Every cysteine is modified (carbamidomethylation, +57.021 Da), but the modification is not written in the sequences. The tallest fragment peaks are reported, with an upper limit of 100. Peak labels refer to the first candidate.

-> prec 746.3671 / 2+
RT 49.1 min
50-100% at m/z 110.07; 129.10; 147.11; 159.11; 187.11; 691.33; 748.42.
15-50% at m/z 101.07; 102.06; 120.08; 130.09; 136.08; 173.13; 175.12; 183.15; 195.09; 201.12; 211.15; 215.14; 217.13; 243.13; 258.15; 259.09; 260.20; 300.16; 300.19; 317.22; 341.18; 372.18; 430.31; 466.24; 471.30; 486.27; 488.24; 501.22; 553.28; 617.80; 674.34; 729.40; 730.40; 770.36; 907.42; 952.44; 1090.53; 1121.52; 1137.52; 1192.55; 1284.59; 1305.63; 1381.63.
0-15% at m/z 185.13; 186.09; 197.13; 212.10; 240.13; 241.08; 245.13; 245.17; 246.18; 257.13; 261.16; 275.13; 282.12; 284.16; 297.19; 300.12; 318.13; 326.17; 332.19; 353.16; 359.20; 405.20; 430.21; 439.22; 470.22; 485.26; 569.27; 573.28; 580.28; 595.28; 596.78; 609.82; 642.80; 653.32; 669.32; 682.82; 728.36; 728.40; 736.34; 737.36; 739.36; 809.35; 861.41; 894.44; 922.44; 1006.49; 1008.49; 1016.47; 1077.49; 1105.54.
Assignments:
147.11	y1 +K
439.22	y3 +YE
669.32	y5 +TE
770.36	y6 +T
907.42	y7 +H
1006.49	y8 +V
1121.52	y9 +D
1192.55	y10 +A
596.78	y10++
1305.63	y11 +I
653.32	y11++
187.11	b2 +SV
300.19	b3 +I
129.10	y1-H2O
130.09	y1-NH3
258.15	y2-H2O
159.11	a2
300.16	internal IAD
102.06	Imm-E
110.07	Imm-H
136.08	Imm-Y
Candidate: SVIADVHTTEYEK (probable)
Molecular formula: C65H102N16O24
Theoretical neutral mass: 1490.7253 Da
Mass error: -3.8 ppm
Intensity explained: 32%
Cleavages seen: 9 of 12
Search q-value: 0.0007
From protein: Heat shock protein 60, mitochondrial (HSP60, O74261)
Position in protein: 367-379
Organism: Candida albicans

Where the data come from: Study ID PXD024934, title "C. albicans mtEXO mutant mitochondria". The biological material was derived from Candida albicans. Sample details: material: isolated mitochondria; extract: FASP trypsin digest. Protease: trypsin. Peptides were fragmented with HCD and the spectra were recorded on LTQ Orbitrap Elite.